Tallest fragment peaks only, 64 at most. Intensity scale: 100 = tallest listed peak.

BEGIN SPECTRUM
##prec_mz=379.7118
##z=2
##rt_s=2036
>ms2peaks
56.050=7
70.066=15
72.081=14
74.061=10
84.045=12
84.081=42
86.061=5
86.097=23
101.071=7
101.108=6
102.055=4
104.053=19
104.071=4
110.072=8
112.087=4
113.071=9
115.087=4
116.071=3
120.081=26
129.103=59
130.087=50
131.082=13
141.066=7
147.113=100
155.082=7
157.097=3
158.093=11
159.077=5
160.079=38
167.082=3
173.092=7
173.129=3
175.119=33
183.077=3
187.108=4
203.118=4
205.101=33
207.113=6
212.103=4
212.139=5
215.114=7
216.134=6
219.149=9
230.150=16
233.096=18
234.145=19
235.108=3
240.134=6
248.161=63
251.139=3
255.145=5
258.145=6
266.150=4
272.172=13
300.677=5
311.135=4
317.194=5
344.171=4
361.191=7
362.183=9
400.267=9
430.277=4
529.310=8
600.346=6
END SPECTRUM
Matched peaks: imm(P) = 70.066, imm(T) = 74.061, imm(E-H2O) = 84.045, imm(K-NH3) = 84.081, imm(K) = 101.108, imm(E) = 102.055, imm(R-NH3) = 112.087, a2 = 131.082, b2-H2O = 141.066, y1-NH3 = 158.093, b2 = 159.077, y1 = 175.119, b3-H2O = 212.103, y2-NH3 = 255.145, y2 = 272.172, y5^2+ = 300.677, y3 = 400.267, y4 = 529.310, y5 = 600.346
Peptide: GTAEKPR
Match probability: 98%
Formula: C31H55N11O11; Precursor mass error: +1.0 ppm; Cleavages seen: 5 of 6; Source protein: Large ribosomal subunit protein uL18 (rplR, Q99S37); Organism: Staphylococcus aureus; Order not fixed by the main ion series: G1-T2

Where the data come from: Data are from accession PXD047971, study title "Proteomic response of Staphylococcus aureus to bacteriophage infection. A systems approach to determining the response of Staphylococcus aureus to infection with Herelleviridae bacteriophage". The sample is from Staphylococcus aureus. Sample conditions: strain: SA191REV (sequence type 239); material: cells; medium: LB. Proteolytic enzyme: trypsin. Acquired on Q Exactive HF.